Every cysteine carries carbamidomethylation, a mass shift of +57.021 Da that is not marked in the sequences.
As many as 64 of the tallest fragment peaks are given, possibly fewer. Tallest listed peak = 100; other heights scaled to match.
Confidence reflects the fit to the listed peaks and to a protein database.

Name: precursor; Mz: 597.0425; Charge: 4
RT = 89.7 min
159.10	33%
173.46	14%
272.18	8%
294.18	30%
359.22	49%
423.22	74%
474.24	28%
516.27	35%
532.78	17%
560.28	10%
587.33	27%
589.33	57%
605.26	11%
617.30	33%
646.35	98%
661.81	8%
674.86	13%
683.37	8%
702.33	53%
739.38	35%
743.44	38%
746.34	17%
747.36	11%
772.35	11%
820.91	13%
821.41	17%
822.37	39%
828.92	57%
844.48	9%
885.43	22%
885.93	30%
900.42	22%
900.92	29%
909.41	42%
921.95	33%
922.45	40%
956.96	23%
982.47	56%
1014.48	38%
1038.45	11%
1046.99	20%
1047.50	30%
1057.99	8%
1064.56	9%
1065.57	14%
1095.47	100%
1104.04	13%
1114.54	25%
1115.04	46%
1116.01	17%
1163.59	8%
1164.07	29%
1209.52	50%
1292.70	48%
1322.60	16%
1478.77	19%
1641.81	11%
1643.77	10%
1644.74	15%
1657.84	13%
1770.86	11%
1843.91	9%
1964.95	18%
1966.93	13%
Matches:
  YLEHGEYEGNLYGTRIDSIR | firm, 99%
Precursor mass error: +0.5 ppm | Source protein: MAGUK p55 subfamily member 2 (Mpp2, Q9WV34) | Position in protein: 416-435 | Species: Mus musculus | Observed mass: 2384.141 Da | Residues whose order the peaks leave open: Y1-L2, Y12-G13
Annotated peaks:
| m/z | ion |
|---|---|
| 159.10 | z1 |
| 272.18 | z2 |
| 359.22 | z3 |
| 474.24 | z4 |
| 587.33 | z5 |
| 844.48 | z7 |
| 1064.56 | z9 |
| 532.78 | z9++ |
| 589.33 | z10++ |
| 646.35 | z11++ |
| 674.86 | z12++ |
| 739.38 | z13++ |
| 820.91 | z14++ |
| 885.43 | z15++ |
| 982.47 | z17++ |
| 1046.99 | z18++ |
| 294.18 | c2 |
| 423.22 | c3 |
| 560.28 | c4 |
| 617.30 | c5 |
| 746.34 | c6 |
| 909.41 | c7 |
| 1038.45 | c8 |
| 1095.47 | c9 |
| 1209.52 | c10 |
| 605.26 | c10++ |
| 1322.60 | c11 |
| 661.81 | c11++ |
| 822.37 | c14++ |
| 900.42 | c15++ |
| 956.96 | c16++ |
| 1014.48 | c17++ |
| 1057.99 | c18++ |
| 1114.54 | c19++ |
| 1065.57 | z9+H |
| 1292.70 | z11+H |
| 1478.77 | z13+H |
| 1770.86 | z15+H |
| 1964.95 | z17+H |
| 821.41 | z14++ M+1 |
| 885.93 | z15++ M+1 |
| 900.92 | c15++ M+1 |
| 1047.50 | z18++ M+1 |
| 1115.04 | c19++ M+1 |

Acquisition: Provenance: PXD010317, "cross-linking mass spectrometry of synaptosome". Source species: Mus musculus. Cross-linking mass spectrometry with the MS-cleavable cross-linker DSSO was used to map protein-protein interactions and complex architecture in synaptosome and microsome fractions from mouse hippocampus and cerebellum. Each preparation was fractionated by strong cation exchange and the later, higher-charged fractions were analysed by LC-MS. Sample details: run type: fraction series; strain: C57BL/6; material: hippocampus; extract: synaptosome fraction; treatment: DSSO cross-linking; fraction: SCX fraction 19. Peptides were produced with trypsin as the protease. For these measurements the instrument was LTQ Orbitrap Elite and fragmentation was done by ETD.